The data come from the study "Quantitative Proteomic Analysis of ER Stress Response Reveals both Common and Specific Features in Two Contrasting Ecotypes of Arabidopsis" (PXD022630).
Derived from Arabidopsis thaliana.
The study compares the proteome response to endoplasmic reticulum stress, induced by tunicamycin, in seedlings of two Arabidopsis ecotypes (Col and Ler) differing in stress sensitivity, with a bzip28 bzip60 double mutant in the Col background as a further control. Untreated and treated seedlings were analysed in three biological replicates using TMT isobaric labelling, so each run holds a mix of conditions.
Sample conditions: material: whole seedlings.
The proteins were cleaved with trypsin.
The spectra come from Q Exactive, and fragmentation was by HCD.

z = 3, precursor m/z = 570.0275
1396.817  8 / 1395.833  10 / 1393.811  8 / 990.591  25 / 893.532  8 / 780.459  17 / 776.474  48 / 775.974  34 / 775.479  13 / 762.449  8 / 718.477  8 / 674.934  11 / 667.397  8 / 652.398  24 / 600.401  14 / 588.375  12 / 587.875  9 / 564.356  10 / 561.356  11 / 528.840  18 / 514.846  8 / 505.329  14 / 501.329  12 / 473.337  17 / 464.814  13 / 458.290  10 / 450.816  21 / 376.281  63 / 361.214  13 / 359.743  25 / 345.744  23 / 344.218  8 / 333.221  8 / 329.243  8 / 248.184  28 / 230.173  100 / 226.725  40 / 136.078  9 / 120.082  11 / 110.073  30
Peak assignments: y1 +K[TMT6plex] at 376.281 | y2 +E at 505.329 | y3 +F at 652.398 | y4 +Q at 780.459 | y5 +I at 893.532 | y6 +P at 990.591 | b1 +[TMT6plex]-M at 361.214 | b2 +K[TMT6plex] at 718.477 | b2++ at 359.743 | b4++ +PI at 464.814 | b5++ +Q at 528.840 | y4-H2O at 762.449 | a1 at 333.221 | prec-NH3+++ at 564.356 | Imm-F at 120.082 | whole tag at 230.173
First choice: [TMT6plex]-MK[TMT6plex]PIQFEK[TMT6plex], probability 0.99
Modified residues: a TMT 6/10/11-plex tag on the N-terminus, a TMT 6/10/11-plex tag on K2 and a TMT 6/10/11-plex tag on K8
Formula: C71[13C]12H137N14[15N]3O18S
Calculated monoisotopic mass: 1707.0362 Da
Bonds covered: 7 of 7
Neutral mass: 1707.061 Da
Residues whose order the peaks leave open: none